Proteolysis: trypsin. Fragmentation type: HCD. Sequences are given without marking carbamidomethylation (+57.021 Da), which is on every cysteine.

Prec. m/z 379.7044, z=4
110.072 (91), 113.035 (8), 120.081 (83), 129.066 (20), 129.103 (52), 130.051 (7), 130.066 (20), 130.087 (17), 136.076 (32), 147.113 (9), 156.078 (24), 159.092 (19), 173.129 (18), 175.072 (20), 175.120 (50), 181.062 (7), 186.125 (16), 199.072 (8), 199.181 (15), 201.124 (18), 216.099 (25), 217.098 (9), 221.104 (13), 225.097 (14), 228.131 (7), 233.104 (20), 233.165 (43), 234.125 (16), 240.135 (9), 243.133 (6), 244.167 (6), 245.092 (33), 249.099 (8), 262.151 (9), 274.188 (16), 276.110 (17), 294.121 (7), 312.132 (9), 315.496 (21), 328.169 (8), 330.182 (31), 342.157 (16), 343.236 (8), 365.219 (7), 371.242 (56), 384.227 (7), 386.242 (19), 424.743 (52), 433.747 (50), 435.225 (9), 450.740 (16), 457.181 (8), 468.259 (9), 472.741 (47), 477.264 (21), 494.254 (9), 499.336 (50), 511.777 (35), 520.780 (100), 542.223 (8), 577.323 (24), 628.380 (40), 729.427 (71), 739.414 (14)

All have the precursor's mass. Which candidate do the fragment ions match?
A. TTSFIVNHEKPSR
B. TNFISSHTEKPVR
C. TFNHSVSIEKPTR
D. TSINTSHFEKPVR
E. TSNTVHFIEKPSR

B, namely TNFISSHTEKPVR. The matched b and y ions number 3 for A, 13 for B, 2 for C, 6 for D and 5 for E.

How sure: 0.99
Matched peaks: 110.07 imm. H; 120.08 imm. F; 173.13 int(IS-CO); 175.07 int(SS); 175.12 y1; 186.13 y3++; 199.07 b2-NH3; 201.12 int(IS); 216.10 b2; 225.10 int(SH); 274.19 y2; 294.12 int(SSH-H2O); 312.13 int(SSH); 365.22 y6++; 371.24 y3; 424.74 y7-H2O++; 433.75 y7++; 435.23 int(FISS); 468.26 y8-H2O++; 477.26 y8++; 499.34 y4; 511.78 y9-H2O++; 520.78 y9++; 577.32 y10++; 628.38 y5; 729.43 y6